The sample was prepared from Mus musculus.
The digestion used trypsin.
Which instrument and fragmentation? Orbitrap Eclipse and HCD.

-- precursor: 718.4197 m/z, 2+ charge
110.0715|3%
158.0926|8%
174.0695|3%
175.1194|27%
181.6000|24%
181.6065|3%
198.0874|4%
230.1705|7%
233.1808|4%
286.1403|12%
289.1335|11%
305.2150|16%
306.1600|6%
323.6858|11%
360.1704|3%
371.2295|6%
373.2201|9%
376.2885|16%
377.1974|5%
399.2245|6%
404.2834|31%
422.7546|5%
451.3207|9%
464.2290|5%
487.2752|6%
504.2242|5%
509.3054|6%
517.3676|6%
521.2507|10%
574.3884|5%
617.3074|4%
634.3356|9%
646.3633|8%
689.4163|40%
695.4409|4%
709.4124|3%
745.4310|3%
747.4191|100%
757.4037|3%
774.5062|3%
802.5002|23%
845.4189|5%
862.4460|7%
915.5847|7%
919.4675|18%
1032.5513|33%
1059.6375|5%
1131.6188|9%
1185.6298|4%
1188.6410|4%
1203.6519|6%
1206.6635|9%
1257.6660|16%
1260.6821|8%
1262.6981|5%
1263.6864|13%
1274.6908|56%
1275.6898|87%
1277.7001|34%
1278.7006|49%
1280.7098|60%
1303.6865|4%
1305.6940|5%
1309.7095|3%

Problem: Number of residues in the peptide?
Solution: The peptide has 11 residues.

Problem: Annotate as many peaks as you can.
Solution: {"158.0926": "y1-NH3", "175.1194": "y1", "286.1403": "LGD internal", "289.1335": "y2-NH3", "305.2150": "whole tag", "306.1600": "y2", "360.1704": "y3-NH3", "371.2295": "ILGS internal", "376.2885": "a1", "377.1974": "y3", "399.2245": "LGDI internal", "404.2834": "b1", "464.2290": "y4", "504.2242": "y5-NH3", "517.3676": "b2", "521.2507": "y5", "574.3884": "b3", "617.3074": "y6-NH3", "634.3356": "y6", "689.4163": "b4", "709.4124": "prec-H2O 2+", "747.4191": "y7", "774.5062": "a5", "802.5002": "b5", "845.4189": "y8-NH3", "862.4460": "y8", "915.5847": "b6", "919.4675": "y9", "1032.5513": "y10", "1059.6375": "b8"}

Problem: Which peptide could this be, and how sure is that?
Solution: [TMTpro]-VLGDILGSAMR
Certainty: very strong

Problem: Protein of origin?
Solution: Alpha-2-macroglobulin (A2M, Q7SIH1, Bos taurus), residues 987 to 997.